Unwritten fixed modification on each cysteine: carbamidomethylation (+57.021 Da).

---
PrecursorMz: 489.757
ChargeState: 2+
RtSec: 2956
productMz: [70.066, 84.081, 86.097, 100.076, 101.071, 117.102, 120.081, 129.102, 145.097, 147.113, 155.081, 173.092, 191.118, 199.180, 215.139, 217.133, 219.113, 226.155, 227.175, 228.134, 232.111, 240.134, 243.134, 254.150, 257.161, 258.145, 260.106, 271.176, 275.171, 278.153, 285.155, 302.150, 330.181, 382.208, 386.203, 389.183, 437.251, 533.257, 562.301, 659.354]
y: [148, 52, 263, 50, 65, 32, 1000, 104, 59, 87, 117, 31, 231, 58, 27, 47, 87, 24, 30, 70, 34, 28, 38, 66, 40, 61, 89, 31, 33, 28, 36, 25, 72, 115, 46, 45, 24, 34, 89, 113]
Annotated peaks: 147.113: y(1) +K, 278.153: y(2) +M, 562.301: y(5) +GVQ, 659.354: y(6) +P, 330.181: y(6)++, 173.092: b(2) +AT, 129.102: y(1)-H2O, 389.183: y(3)-NH3, 155.081: b(2)-H2O, 302.150: b(3)-H2O, 145.097: a(2), 228.134: internal VQ, 232.111: internal QM-CO, 254.150: internal PGV, 260.106: internal QM, 285.155: internal GVQ, 382.208: internal PGVQ, 70.066: Imm-P, 84.081: Imm-K-NH3, 101.071: Imm-Q, 120.081: Imm-F
Match: ATFPGVQMK [very strong]
Modified residues: none; Chemical formula: C44H71N11O12S; Matched intensity: 67%; Backbone bonds with an ion: 5 of 8; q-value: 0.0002

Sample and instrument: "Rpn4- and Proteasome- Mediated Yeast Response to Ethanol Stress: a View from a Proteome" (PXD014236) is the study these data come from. The sample comes from Saccharomyces cerevisiae. Baker's yeast strains (wild type, RPN4 deletion, and reduced-proteasome PRE1 promoter mutant) were exposed briefly to ethanol. The proteomes were compared to see how the ubiquitin-proteasome system and Rpn4 shape the ethanol stress response. Recorded for this sample: medium: YPD. The proteins underwent trypsin digestion. For these measurements the instrument was Q Exactive HF.